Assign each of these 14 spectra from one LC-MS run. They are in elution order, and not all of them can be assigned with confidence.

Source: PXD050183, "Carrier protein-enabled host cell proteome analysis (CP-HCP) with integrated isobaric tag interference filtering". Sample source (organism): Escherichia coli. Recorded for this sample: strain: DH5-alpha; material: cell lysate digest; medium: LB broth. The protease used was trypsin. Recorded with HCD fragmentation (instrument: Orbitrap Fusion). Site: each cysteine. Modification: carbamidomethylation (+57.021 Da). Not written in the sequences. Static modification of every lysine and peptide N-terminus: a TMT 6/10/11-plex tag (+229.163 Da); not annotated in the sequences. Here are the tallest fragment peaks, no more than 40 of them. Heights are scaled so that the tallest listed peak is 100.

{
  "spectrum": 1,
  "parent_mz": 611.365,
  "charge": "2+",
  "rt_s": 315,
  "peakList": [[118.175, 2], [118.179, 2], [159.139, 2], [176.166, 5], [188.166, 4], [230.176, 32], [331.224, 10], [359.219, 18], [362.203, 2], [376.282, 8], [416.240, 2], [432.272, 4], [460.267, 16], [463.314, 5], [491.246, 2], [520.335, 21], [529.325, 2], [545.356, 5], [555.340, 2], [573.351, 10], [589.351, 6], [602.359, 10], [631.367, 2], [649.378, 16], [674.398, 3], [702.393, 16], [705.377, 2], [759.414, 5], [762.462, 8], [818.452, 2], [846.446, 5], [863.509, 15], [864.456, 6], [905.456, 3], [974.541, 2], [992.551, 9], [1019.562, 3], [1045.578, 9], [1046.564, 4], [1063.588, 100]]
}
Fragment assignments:
a1	331.224
b1	359.219
y1	376.282
a2	432.272
b2	460.267
y2	463.314
y3	520.335
a3	545.356
b3-H2O	555.340
b3	573.351
prec-H2O 2+	602.359
y4-H2O	631.367
y4	649.378
a4	674.398
b4	702.393
b5	759.414
y5	762.462
a6	818.452
b6	846.446
y6	863.509
Putative IDs:
  ETIEGSK 0.99
Explained intensity: 48%

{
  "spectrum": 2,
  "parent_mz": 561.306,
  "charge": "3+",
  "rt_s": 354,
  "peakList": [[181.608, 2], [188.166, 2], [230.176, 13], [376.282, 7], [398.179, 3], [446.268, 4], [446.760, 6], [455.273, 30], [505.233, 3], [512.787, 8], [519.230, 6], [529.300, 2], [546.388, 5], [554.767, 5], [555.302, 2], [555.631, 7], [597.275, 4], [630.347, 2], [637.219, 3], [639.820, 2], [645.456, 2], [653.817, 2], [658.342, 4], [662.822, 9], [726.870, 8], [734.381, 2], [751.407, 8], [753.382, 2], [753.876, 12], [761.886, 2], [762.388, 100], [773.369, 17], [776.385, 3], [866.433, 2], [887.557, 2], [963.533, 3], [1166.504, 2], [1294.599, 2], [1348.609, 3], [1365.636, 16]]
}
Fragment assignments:
y1	376.282
y7 2+	512.787
b3	529.300
y3	546.388
prec-H2O 3+	555.302
prec-NH3 3+	555.631
a4	630.347
y4	645.456
b4	658.342
y6	887.557
Putative IDs:
  GQNEDQNVGIK with a sodium ion in place of a proton (+21.982 Da); the site is not settled 0.40

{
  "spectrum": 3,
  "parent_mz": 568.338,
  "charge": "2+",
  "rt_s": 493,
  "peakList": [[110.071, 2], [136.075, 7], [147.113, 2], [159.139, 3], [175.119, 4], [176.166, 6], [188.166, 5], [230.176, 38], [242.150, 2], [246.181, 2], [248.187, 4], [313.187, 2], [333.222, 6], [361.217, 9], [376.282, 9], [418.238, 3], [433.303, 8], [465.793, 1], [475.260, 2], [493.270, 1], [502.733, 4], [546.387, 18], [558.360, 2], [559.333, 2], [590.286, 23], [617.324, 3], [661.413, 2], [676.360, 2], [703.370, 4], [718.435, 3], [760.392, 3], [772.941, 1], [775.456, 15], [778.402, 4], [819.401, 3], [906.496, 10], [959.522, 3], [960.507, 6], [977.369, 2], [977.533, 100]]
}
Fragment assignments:
a1	333.222
b1	361.217
y1	376.282
b2	418.238
y2	433.303
b3	475.260
y3	546.387
prec-H2O 2+	559.333
b4	590.286
y4	661.413
b5	703.370
y5	718.435
b6	760.392
y6	775.456
Putative IDs:
  MGGDLGK 0.99
Explained intensity: 33%

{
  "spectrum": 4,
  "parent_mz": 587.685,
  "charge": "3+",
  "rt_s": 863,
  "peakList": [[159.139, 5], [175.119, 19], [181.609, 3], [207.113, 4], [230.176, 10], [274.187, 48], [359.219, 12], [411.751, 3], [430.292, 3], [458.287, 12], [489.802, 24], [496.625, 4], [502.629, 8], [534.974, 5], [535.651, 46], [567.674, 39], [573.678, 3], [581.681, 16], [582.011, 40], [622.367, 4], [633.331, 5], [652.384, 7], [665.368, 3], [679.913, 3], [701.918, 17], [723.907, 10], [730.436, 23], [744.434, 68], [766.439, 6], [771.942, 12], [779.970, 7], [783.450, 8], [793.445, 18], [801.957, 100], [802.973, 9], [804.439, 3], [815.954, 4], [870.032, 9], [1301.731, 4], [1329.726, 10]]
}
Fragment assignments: no assignments
Putative IDs: no confident match

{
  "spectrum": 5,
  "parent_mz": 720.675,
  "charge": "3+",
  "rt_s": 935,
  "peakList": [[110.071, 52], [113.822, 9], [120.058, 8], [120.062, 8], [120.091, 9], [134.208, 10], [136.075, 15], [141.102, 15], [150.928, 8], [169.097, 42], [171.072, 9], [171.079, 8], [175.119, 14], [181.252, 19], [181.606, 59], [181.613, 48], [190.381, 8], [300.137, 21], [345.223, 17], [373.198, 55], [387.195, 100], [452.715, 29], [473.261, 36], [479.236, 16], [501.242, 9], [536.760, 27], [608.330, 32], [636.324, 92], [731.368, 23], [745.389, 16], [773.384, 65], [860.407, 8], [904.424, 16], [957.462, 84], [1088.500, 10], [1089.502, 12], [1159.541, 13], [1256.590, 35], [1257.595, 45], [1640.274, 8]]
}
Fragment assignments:
immonium H	110.071
immonium Y	136.075
internal-PA-CO	141.102
internal-PA	169.097
y1	175.119
internal-MPA	300.137
y3	345.223
b4 2+	387.195
b5 2+	452.715
b2	473.261
y9 2+	479.236
b6 2+	501.242
b7 2+	536.760
a3	608.330
b3	636.324
y7	731.368
b4	773.384
y8	860.407
b5	904.424
y9	957.462
y10	1088.500
y10 M+1	1089.502
y11	1159.541
y12	1256.590
y12 M+1	1257.595
Putative IDs:
  ENYHMPAMPEGAEEGIR 0.99
Explained intensity: 75%

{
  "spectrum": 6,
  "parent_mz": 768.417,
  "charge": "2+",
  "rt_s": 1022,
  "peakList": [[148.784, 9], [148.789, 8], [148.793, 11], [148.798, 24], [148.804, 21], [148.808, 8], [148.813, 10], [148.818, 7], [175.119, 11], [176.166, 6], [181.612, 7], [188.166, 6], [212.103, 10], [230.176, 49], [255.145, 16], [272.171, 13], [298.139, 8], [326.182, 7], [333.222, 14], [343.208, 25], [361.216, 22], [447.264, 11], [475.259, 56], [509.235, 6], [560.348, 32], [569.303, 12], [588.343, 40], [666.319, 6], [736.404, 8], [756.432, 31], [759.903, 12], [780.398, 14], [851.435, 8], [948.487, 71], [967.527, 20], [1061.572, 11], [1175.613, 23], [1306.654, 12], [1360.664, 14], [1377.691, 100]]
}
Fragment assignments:
y1	175.119
internal-PN	212.103
y2-NH3	255.145
y2	272.171
internal-PEA	298.139
y3-NH3	326.182
y3	343.208
internal-PNPEA	509.235
y5	569.303
y6-NH3	666.319
b5	756.432
prec-NH3 2+	759.903
y7	780.398
y8	851.435
y9	948.487
b7	967.527
y10	1061.572
y11	1175.613
Putative IDs:
  MNLPAPNPEAPR 0.99
Explained intensity: 39%

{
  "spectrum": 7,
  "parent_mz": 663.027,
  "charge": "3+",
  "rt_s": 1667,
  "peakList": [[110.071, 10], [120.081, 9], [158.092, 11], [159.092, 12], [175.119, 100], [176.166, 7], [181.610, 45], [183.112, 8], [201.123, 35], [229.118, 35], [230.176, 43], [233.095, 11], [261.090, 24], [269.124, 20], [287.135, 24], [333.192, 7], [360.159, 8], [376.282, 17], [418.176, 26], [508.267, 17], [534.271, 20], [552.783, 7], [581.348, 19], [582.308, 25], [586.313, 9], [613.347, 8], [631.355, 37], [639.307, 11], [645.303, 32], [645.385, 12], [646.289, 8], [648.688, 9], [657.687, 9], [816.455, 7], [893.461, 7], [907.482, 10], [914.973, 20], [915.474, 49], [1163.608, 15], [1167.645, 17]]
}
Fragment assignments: no assignments
Putative IDs: unidentified

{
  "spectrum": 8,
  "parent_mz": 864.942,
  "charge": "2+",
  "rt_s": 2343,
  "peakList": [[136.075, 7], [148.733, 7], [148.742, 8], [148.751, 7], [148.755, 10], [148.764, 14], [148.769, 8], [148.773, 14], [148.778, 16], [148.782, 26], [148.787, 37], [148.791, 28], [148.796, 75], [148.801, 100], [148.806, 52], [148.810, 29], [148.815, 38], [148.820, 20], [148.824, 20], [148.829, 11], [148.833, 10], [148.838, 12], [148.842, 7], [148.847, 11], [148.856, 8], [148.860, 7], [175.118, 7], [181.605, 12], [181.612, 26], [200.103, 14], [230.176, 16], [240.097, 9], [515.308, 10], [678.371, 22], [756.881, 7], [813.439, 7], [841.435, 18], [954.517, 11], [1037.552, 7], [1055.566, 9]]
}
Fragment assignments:
immonium Y	136.075
y2-H2O	200.103
b3	515.308
b4	678.371
a5	813.439
b5	841.435
b6	954.517
b7-H2O	1037.552
b7	1055.566
Putative IDs:
  DGLYYLTEQQAQA 0.75

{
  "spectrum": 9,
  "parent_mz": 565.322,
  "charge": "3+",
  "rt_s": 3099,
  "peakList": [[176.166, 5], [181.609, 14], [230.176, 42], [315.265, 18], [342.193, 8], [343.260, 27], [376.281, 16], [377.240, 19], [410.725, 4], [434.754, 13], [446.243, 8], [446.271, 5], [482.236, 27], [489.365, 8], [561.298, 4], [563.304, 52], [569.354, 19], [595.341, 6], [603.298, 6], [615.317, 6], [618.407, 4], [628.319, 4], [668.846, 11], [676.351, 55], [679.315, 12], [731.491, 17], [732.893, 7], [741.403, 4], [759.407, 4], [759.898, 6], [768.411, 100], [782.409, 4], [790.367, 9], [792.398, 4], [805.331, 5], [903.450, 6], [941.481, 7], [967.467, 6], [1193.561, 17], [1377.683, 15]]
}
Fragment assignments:
a1	315.265
b1	343.260
y1	376.281
y4 2+	377.240
y5 2+	434.754
y2	489.365
y8 2+	563.304
b3	569.354
y10 2+	676.351
b7	941.481
Putative IDs:
  LPEAGEDLELK plus a sodium ion in place of a proton (+21.982 Da), site not determined 0.90

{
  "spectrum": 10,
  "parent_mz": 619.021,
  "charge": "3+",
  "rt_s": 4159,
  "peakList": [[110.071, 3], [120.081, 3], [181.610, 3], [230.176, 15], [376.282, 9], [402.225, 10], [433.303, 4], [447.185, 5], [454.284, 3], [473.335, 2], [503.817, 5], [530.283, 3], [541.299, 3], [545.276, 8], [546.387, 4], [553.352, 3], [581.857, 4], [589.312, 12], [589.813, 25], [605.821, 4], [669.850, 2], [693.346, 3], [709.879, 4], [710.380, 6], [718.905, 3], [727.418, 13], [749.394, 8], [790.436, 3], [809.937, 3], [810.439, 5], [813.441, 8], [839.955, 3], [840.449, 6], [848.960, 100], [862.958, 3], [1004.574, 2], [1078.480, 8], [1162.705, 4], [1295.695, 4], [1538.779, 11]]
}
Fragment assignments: no assignments
Putative IDs: unidentified

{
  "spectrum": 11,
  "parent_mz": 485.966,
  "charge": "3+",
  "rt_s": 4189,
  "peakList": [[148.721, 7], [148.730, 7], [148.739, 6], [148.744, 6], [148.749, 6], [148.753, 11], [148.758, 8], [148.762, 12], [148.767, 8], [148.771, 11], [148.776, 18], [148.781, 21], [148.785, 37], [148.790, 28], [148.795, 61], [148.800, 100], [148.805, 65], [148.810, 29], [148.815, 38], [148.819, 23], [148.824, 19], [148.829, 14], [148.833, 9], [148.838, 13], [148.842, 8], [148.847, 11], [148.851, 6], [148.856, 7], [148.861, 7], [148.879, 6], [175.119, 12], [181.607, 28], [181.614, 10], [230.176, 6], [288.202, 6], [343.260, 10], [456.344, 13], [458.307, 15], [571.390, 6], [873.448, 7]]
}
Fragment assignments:
y1	175.119
y2	288.202
y4	458.307
y5	571.390
Putative IDs:
  LIEEGNLGLIR 0.90
Explained intensity: 5%

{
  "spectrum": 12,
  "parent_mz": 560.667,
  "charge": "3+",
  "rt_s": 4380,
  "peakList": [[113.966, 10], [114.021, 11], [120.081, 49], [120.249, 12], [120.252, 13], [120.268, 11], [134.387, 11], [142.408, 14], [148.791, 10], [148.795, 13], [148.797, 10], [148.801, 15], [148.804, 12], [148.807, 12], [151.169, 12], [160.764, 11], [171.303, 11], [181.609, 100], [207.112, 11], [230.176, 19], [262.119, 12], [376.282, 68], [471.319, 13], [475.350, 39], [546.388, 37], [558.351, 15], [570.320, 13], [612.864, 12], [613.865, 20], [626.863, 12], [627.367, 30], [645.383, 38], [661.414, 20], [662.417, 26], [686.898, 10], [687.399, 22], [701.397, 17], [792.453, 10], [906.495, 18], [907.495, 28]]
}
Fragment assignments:
immonium F	120.081
y1	376.282
b3	471.319
y2	475.350
y3	546.388
b4	558.351
b5-H2O	627.367
b5	645.383
y4	661.414
b6	792.453
b7	906.495
Putative IDs:
  GLASSFNLDAVK 0.99
Explained intensity: 41%

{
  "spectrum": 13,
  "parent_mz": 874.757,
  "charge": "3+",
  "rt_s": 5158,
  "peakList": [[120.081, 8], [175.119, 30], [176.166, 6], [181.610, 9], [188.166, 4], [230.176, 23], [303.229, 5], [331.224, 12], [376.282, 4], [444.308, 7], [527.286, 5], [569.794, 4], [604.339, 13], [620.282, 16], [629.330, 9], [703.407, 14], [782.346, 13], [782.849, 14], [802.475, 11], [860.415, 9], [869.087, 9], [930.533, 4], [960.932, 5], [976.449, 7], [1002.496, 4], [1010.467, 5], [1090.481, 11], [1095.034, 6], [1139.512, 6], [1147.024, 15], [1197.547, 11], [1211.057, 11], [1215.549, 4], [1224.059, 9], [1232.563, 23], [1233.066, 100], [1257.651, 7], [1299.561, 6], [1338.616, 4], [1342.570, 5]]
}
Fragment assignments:
immonium F	120.081
y1	175.119
a1	303.229
b1	331.224
b2	444.308
b3	604.339
y6	620.282
b4	703.407
b5	802.475
prec-NH3 3+	869.087
b6	930.533
y10	976.449
y11	1139.512
Putative IDs:
  TLCVVQEGFPTYGGLEGGAMER + a sodium ion in place of a proton (+21.982 Da) (site open) 0.40

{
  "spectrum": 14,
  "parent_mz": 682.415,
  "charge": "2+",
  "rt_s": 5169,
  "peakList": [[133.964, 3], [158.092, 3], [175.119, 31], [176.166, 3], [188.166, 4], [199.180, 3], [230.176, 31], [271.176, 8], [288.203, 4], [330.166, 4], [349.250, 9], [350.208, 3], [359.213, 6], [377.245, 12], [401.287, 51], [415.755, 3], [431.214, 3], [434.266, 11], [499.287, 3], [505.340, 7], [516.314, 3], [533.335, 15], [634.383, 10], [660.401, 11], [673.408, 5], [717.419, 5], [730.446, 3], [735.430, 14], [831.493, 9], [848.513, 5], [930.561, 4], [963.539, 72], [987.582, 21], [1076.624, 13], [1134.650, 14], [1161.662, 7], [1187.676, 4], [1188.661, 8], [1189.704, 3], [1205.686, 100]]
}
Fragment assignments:
y1-NH3	158.092
y1	175.119
y2-NH3	271.176
y2	288.203
internal-TLD	330.166
a1	349.250
b1	377.245
y3	401.287
internal-TTLD	431.214
b2	434.266
y4-NH3	499.287
a3	505.340
y4	516.314
b3	533.335
b4	634.383
prec-H2O 2+	673.408
b5-H2O	717.419
y6	730.446
b5	735.430
y7	831.493
b6	848.513
y8	930.561
b7	963.539
y9	987.582
b8	1076.624
b9	1189.704
Putative IDs:
  FGVTTLDIIR 0.99
Explained intensity: 62%